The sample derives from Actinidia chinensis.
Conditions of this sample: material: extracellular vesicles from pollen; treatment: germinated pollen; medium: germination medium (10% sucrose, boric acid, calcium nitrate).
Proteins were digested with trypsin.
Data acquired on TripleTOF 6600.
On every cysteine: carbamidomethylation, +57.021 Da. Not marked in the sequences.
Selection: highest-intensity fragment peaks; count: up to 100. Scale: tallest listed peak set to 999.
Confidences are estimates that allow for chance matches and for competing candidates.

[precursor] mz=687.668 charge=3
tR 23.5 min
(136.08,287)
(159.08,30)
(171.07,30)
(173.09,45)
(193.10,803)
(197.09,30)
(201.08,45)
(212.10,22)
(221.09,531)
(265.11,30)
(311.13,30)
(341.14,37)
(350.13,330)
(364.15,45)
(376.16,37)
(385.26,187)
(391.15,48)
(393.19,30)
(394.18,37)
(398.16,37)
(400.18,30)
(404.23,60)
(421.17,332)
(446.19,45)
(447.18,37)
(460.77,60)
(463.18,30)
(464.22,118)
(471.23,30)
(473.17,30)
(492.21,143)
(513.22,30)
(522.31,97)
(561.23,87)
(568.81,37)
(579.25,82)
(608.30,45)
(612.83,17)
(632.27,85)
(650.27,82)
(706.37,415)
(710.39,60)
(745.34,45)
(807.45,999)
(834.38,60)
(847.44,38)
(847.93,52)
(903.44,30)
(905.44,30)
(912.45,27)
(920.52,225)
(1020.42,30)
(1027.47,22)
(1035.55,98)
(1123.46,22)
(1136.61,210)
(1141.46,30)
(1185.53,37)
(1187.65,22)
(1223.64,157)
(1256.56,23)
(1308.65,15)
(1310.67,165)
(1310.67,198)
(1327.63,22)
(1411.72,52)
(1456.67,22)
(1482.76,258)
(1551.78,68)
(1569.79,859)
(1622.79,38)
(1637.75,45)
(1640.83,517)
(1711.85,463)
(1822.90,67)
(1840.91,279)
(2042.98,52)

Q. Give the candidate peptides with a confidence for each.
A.
#1 GYEAASATSSTDLPSTHPIR (confidence 99%)

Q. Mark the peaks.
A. {"385.26": "y3+", "522.31": "y4+", "710.39": "y6+", "807.45": "y7+", "404.23": "y7++", "920.52": "y8+", "460.77": "y8++", "1035.55": "y9+", "1136.61": "y10+", "568.81": "y10++", "1223.64": "y11+", "1310.67": "y12+", "1411.72": "y13+", "706.37": "y13++", "1482.76": "y14+", "1569.79": "y15+", "1640.83": "y16+", "1711.85": "y17+", "1840.91": "y18+", "221.09": "b2+", "350.13": "b3+", "421.17": "b4+", "492.21": "b5+", "579.25": "b6+", "650.27": "b7+", "1141.46": "b12+", "1551.78": "y15-H2O+", "1622.79": "y16-H2O+", "847.44": "y17-H2O++", "847.93": "y17-NH3++", "1822.90": "y18-H2O+", "912.45": "y18-NH3++", "561.23": "b6-H2O+", "632.27": "b7-H2O+", "1123.46": "b12-H2O+", "193.10": "a2+", "464.22": "a5+", "159.08": "int AS", "364.15": "int YEA", "391.15": "int SSTD", "136.08": "imm Y"}

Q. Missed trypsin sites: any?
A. The peptide contains none.

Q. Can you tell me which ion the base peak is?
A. The peak at m/z 807.45 belongs to y7+, i.e. the last 7 residues (PSTHPIR), charge 1+.

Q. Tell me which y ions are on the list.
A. y3, y4, y6, y7, y8, y9, y10, y11, y12, y13, y14, y15, y16, y17 and y18.